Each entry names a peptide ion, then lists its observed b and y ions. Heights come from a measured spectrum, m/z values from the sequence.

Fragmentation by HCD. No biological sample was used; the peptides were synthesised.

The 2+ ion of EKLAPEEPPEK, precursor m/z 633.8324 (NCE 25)
147.113 = 25 = y1,
258.145 = 127 = b2,
276.155 = 3 = y2,
371.229 = 244 = b3,
373.208 = 17 = y3,
413.203 = 37 = y7(2+),
442.266 = 318 = b4,
448.722 = 8 = y8(2+),
470.261 = 290 = y4,
496.258 = 3 = b9(2+),
539.319 = 3 = b5,
569.311 = 96 = y10(2+),
599.304 = 48 = y5,
668.361 = 18 = b6,
728.346 = 21 = y6,
797.404 = 81 = b7,
825.399 = 1000 = y7,
894.457 = 6 = b8,
896.436 = 388 = y8,
991.509 = 5 = b9,
1009.520 = 396 = y9,
1120.552 = 24 = b10

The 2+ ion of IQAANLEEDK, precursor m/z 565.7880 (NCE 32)
147.113 = 308 = y1,
242.150 = 553 = b2,
262.140 = 37 = y2,
313.187 = 114 = b3,
374.180 = 40 = y6(2+),
391.182 = 55 = y3,
509.246 = 164 = y9(2+),
520.225 = 83 = y4,
633.309 = 152 = y5,
747.352 = 158 = y6,
818.389 = 222 = y7,
889.426 = 1000 = y8,
1017.485 = 77 = y9

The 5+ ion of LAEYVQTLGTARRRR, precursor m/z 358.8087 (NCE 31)
175.119 = 1000 = y1,
185.128 = 830 = b2,
291.514 = 126 = y7(3+),
314.171 = 652 = b3,
329.209 = 151 = y8(3+),
362.892 = 429 = y9(3+),
405.578 = 229 = y10(3+),
408.257 = 104 = y6(2+),
436.768 = 388 = y7(2+),
438.601 = 51 = y11(3+),
477.234 = 113 = b4,
492.955 = 37 = y12(3+),
493.310 = 219 = y8(2+),
543.834 = 196 = y9(2+),
607.863 = 163 = y10(2+),
657.397 = 61 = y11(2+)